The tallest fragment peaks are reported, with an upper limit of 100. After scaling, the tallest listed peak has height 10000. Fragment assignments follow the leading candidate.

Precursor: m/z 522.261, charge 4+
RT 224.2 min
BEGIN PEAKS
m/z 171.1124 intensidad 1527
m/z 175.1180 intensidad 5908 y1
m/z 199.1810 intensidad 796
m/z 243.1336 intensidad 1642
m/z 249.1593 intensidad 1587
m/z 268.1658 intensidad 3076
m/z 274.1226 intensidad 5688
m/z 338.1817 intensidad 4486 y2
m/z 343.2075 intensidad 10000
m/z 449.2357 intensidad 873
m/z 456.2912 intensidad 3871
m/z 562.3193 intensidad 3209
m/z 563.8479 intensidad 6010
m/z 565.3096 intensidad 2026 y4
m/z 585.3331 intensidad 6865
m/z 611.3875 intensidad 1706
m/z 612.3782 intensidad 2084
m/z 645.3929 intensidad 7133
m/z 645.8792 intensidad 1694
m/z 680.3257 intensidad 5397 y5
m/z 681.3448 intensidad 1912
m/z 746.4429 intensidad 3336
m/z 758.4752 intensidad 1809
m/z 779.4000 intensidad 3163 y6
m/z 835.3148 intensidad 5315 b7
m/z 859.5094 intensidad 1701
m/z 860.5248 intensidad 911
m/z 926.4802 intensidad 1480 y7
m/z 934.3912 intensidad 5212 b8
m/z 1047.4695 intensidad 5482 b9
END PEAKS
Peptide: FRDEGN(+0.98)DVLLFVDNIYR [probable, 90%]
Modifications: deamidation on N6 | Calculated monoisotopic mass: 2085.0167 Da | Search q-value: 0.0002 | Species: Pseudomonas putida | Residues whose order the peaks leave open: F1-D7, N14-I15

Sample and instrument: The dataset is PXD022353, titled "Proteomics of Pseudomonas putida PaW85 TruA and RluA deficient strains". The sample originates from Pseudomonas putida KT2440. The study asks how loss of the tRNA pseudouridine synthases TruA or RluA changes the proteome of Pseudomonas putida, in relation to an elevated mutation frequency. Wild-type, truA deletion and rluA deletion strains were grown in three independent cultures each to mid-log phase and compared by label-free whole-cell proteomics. Recorded for this sample: strain: PaW85 (KT2440 isogenic); material: whole cells; genotype: rluA deletion; medium: M9 glucose + casamino acids; time: mid-log phase. Protein digestion was performed with trypsin. Spectra were acquired on LTQ Orbitrap XL.